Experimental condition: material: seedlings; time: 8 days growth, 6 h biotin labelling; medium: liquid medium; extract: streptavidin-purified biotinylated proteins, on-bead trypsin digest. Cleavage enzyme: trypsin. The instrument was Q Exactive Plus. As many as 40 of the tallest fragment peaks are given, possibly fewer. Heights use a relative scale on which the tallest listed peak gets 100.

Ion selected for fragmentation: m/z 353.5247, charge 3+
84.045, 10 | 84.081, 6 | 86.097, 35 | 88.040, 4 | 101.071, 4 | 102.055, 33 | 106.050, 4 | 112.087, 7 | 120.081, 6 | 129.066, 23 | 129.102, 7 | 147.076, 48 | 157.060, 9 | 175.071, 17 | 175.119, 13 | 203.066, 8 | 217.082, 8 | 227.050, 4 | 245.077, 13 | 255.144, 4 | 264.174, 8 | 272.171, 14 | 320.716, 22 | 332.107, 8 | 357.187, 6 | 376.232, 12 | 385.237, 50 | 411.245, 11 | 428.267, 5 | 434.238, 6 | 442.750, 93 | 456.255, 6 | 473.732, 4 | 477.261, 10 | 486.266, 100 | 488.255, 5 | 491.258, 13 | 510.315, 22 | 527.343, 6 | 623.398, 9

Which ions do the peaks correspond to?
- 175.119: y1 +R
- 272.171: y2 +P
- 527.343: y4 +VR
- 264.174: y4 2+
- 320.716: y5 2+ +I
- 385.237: y6 2+ +E
- 442.750: y7 2+ +D
- 486.266: y8 2+ +S
- 175.071: b2 +SS
- 255.144: y2-NH3
- 411.245: y3-NH3
- 510.315: y4-NH3
- 623.398: y5-NH3
- 376.232: y6-H2O 2+
- 434.238: y7-NH3 2+
- 477.261: y8-H2O 2+
- 157.060: b2-H2O
- 147.076: a2
- 203.066: internal SD
- 217.082: internal DE-CO
- 245.077: internal DE
- 332.107: internal SDE
- 84.045: imm E-H2O
- 86.097: imm L/I
- 88.040: imm D
- 102.055: imm E
- 112.087: imm R-NH3

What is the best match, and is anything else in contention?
{"SSDEIVRPR": 0.99}

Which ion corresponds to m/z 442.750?
The annotation at m/z 442.750 is y7 2+, which stands for the last 7 residues (DEIVRPR), charge 2+.

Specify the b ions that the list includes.
b2.

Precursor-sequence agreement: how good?
The theoretical m/z is 353.5245, which gives an error of +0.6 ppm.